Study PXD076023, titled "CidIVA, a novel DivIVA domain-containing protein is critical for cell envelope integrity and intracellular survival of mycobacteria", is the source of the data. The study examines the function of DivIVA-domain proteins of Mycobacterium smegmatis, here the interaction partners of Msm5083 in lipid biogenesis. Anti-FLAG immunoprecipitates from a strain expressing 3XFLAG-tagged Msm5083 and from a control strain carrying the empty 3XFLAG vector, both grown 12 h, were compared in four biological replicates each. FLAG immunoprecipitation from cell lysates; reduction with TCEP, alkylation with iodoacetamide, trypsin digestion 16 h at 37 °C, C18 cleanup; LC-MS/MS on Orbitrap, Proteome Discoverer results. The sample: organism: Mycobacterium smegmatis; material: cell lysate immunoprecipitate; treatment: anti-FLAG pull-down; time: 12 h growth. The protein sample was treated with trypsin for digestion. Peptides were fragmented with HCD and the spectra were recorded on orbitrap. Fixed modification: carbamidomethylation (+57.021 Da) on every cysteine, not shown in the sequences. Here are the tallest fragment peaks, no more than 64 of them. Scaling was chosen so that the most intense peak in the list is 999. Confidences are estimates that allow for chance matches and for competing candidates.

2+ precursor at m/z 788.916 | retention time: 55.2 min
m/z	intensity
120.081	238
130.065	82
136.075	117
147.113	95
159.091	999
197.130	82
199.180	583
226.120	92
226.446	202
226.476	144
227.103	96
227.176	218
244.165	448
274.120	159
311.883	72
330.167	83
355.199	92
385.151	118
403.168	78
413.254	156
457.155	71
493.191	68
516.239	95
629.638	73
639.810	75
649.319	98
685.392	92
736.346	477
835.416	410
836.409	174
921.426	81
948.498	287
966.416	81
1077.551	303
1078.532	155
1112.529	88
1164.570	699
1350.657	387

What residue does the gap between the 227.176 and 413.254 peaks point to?
A gap of 186.078 fits tryptophan (W), residue mass 186.079.

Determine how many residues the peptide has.
Residue count: 13.

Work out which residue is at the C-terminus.
K, lysine.

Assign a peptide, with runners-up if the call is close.
LLWSELVSEFEPK
Estimated probability: 0.99

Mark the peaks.
159.091 (immonium W), 1164.570 (y10), 199.180 (a2), 736.346 (y6), 244.165 (y2), 835.416 (y7), 1350.657 (y11), 1077.551 (y9), 948.498 (y8), 120.081 (immonium F), 227.176 (b2), 274.120 (internal WS), 413.254 (b3), 649.319 (y5), 227.103 (internal EP), 147.113 (y1), 355.199 (y3-H2O), 330.167 (internal SEL), 493.191 (internal SEFE)

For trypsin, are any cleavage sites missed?
Missed sites: 0.

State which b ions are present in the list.
b2 and b3.

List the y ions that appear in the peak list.
y1, y2, y5, y6, y7, y8, y9, y10 and y11.